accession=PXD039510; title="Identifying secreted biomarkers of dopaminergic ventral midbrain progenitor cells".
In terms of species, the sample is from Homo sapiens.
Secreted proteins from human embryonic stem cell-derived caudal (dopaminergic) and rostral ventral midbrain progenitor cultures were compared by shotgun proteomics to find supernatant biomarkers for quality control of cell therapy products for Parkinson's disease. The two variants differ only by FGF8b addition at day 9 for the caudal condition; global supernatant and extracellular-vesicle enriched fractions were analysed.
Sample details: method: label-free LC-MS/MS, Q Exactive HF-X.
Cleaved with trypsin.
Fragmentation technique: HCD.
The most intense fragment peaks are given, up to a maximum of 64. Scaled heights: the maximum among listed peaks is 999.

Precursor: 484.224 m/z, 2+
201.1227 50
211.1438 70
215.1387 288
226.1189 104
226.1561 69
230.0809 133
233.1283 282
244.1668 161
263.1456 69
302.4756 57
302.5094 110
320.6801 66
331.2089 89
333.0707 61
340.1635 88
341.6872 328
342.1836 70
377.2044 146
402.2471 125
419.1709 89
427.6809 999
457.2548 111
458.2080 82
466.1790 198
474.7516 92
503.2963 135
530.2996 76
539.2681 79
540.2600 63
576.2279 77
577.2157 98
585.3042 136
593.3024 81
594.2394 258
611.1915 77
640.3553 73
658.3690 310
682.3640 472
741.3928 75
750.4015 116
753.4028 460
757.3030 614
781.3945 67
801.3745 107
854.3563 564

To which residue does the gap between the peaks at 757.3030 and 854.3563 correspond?
Gap 97.0533: proline (P), residue mass 97.0528.

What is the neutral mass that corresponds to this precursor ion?
966.433 Da, the result of (m/z minus 1.00728) times 2.

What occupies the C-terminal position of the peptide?
K (lysine).

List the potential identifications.
LPYQC[Cysteinyl]PK - 0.90

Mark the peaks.
244.17 -> y2, 466.18 -> y3, 594.24 -> y4, 757.30 -> y5, 854.36 -> y6, 427.68 -> y6^2, 211.14 -> b2, 226.16 -> y2-H2O, 576.23 -> y4-H2O, 577.22 -> y4-NH3, 419.17 -> y6-NH3^2

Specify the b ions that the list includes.
b2.

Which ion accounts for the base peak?
That's y6^2 at m/z 427.6809, in other words the last 6 residues (PYQCPK), charge 2+.

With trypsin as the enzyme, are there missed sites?
No missed sites.